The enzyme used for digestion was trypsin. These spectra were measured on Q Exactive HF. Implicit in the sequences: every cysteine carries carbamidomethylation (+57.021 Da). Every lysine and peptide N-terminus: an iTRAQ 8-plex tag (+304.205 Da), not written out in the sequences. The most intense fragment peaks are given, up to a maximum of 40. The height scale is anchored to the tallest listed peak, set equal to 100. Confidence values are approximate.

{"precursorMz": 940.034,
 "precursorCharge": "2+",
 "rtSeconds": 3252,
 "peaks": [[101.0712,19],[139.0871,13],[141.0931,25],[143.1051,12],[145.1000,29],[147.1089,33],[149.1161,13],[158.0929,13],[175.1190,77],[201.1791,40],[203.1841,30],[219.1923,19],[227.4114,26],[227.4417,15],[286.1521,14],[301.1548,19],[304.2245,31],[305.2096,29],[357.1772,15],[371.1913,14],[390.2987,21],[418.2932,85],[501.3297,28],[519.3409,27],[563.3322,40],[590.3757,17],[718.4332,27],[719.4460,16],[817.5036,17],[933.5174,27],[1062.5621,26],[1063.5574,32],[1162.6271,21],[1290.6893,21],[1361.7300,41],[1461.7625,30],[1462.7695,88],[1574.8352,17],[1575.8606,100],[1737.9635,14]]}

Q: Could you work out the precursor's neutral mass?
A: The calculation (m/z − 1.00728) × 2 returns 1878.053 Da.

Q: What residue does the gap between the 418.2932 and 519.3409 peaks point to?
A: The spacing comes out at 101.0477. That corresponds to threonine (T), residue mass 101.0477.

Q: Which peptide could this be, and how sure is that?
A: LTAQVEQLELFQR
Assignment confidence: secure

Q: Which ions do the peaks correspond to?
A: 101.0712 = imm. Q; 158.0929 = y1-NH3+; 175.1190 = y1+; 286.1521 = y2-NH3+; 305.2096 = intact tag; 357.1772 = QVE internal; 371.1913 = EQL internal; 390.2987 = a1+; 418.2932 = b1+; 501.3297 = b2-H2O+; 519.3409 = b2+; 563.3322 = y4+; 590.3757 = b3+; 718.4332 = b4+; 817.5036 = b5+; 933.5174 = y7+; 1062.5621 = y8+; 1063.5574 = y8+ M+1; 1461.7625 = y12+